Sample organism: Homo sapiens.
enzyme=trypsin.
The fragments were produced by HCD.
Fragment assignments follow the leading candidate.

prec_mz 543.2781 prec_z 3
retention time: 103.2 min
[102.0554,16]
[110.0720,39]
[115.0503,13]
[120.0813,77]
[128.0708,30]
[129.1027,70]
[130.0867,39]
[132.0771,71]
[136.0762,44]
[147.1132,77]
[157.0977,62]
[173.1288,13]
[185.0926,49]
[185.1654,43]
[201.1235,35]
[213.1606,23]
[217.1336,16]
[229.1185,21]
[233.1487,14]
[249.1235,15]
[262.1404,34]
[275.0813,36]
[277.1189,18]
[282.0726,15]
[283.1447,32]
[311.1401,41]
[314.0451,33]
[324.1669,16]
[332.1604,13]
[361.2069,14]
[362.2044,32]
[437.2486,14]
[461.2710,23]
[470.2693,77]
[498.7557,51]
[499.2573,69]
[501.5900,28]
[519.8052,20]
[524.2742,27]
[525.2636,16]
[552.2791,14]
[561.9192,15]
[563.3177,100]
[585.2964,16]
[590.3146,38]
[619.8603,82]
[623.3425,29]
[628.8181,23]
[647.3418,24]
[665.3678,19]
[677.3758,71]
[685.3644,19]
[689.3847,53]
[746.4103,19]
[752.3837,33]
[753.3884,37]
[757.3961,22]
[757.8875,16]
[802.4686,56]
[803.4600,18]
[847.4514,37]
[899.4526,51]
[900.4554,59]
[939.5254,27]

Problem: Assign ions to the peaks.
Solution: 147.11 (y1); 362.20 (y3); 461.27 (y4); 590.31 (y5); 689.38 (y6); 802.47 (y7); 939.53 (y8); 470.27 (y8++); 519.81 (y9++); 563.32 (y10++); 619.86 (y11++); 677.38 (y12++); 757.40 (y13++); 275.08 (b2); 129.10 (y1-H2O); 130.09 (y1-NH3); 324.17 (int SVH); 437.25 (int ISVH); 102.06 (imm E); 110.07 (imm H)

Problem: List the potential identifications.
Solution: NC(cam)DISVHLVEVSQK
Reliability: confident

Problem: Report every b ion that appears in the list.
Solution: b2.

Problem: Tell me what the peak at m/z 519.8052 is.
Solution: m/z 519.8052, ion y9++, the last 9 residues (VHLVEVSQK), charge 2+.